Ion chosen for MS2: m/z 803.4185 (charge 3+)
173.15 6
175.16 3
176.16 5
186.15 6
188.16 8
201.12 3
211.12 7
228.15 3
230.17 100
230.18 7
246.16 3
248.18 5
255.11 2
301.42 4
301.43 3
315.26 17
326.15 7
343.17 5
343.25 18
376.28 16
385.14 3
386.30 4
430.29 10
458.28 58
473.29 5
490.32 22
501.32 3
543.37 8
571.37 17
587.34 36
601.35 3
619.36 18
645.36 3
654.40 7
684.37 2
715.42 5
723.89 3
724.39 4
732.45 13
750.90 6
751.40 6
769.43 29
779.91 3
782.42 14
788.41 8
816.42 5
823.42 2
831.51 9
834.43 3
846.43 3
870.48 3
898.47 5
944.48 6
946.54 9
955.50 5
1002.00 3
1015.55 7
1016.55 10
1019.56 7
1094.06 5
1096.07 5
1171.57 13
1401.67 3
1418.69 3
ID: [+229.1629]-LDLM[+15.9949]DEGTDARDVLENK[+229.1629]
Match confidence: secure, 99%
Chemical formula: C95[13C]8H172N24[15N]2O37S | Error: +1.3 ppm | Explained intensity: 71% | Backbone bonds with an ion: 12 of 16 | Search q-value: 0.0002 | Residues whose order the peaks leave open: M4-D5, G7-D9, A10-R11
Annotated peaks:
- 230.17: cleaved tag
- 458.28: b2
- 587.34: y8²⁺
- 769.43: b5-CH4SO
- 490.32: y2
- 343.25: b1
- 619.36: y3
- 571.37: b3
- 315.26: a1
- 376.28: y1
- 732.45: y4
- 1171.57: b9-CH4SO
- 430.29: a2
- 831.51: y5
- 946.54: y6
- 788.41: y12²⁺
- 543.37: a3
- 654.40: b4-CH4SO
- 715.42: y4-NH3
- 898.47: b6-CH4SO
- 955.50: b7-CH4SO
- 343.17: int. DAR
- 473.29: y2-NH3
- 724.39: y11²⁺+i
- 723.89: y11²⁺
- 228.15: int. AR
- 601.35: y3-H2O

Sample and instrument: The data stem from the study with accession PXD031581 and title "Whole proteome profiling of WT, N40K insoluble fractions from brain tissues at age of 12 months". Sample origin: Mus musculus. Sample conditions: run type: fraction series; material: hippocampus; time: 12 months of age; extract: RIPA-insoluble fraction (8 M urea, 2% SDS); tmt mix: wild type and N40K transgenic; fraction: 35. For digestion, trypsin was used. Data were collected with HCD fragmentation on Q Exactive HF.